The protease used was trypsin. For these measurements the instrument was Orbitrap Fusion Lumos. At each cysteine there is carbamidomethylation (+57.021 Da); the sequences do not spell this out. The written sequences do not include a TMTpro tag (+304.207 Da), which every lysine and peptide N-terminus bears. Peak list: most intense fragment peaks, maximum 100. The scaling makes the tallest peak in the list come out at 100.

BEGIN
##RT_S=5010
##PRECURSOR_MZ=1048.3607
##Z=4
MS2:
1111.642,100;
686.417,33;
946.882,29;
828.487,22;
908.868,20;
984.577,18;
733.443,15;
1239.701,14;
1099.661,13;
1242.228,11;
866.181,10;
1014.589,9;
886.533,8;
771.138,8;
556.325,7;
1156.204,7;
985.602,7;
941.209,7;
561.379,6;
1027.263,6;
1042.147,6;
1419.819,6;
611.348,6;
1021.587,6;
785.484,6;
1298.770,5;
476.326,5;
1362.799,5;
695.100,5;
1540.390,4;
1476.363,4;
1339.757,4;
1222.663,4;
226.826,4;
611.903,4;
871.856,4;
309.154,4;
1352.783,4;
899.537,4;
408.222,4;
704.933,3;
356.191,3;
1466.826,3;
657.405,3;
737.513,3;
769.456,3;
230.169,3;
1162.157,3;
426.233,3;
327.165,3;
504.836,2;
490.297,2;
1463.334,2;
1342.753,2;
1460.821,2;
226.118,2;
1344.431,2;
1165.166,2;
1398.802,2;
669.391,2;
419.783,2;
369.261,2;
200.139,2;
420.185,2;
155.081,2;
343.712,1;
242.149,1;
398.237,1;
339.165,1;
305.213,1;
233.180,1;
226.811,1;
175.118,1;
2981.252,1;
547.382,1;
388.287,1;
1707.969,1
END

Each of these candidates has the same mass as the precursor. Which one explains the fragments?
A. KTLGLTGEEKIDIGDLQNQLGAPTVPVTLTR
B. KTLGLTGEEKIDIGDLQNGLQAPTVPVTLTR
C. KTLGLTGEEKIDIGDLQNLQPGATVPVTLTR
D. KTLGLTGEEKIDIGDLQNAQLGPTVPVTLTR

C: KTLGLTGEEKIDIGDLQNLQPGATVPVTLTR. In terms of matched b and y ions, the counts are 38 for A, 34 for B, 42 for C and 34 for D.

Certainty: 99%
Peak labels: 175.118 [y1 +R]; 490.297 [y4 +TLT]; 686.417 [y6 +PV]; 343.712 [y6++]; 785.484 [y7 +V]; 886.533 [y8 +T]; 1014.589 [y10 +GA]; 1111.642 [y11 +P]; 556.325 [y11++]; 1239.701 [y12 +Q]; 1352.783 [y13 +L]; 1466.826 [y14 +N]; 1707.969 [y16 +LQ]; 737.513 [b1 +K]; 369.261 [b1++]; 419.783 [b2++ +T]; 476.326 [b3++ +L]; 504.836 [b4++ +G]; 561.379 [b5++ +L]; 611.903 [b6++ +T]; 704.933 [b8++ +GE]; 769.456 [b9++ +E]; 985.602 [b10++ +K]; 657.405 [b10+++]; 1042.147 [b11++ +I]; 695.100 [b11+++]; 1099.661 [b12++ +D]; 733.443 [b12+++]; 1156.204 [b13++ +I]; 771.138 [b13+++]; 1242.228 [b15++ +GD]; 828.487 [b15+++]; 1298.770 [b16++ +L]; 866.181 [b16+++]; 1362.799 [b17++ +Q]; 908.868 [b17+++]; 1419.819 [b18++ +N]; 946.882 [b18+++]; 1476.363 [b19++ +L]; 984.577 [b19+++]; 1540.390 [b20++ +Q]; 1027.263 [b20+++]; 669.391 [y6-NH3]; 611.348 [y12-H2O++]; 155.081 [int(PG)]; 226.118 [int(QP)]; 242.149 [int(LQ)]; 327.165 [int(PGAT)]; 356.191 [int(LQN)]; 426.233 [int(PGATV)]; 305.213 [tag ion]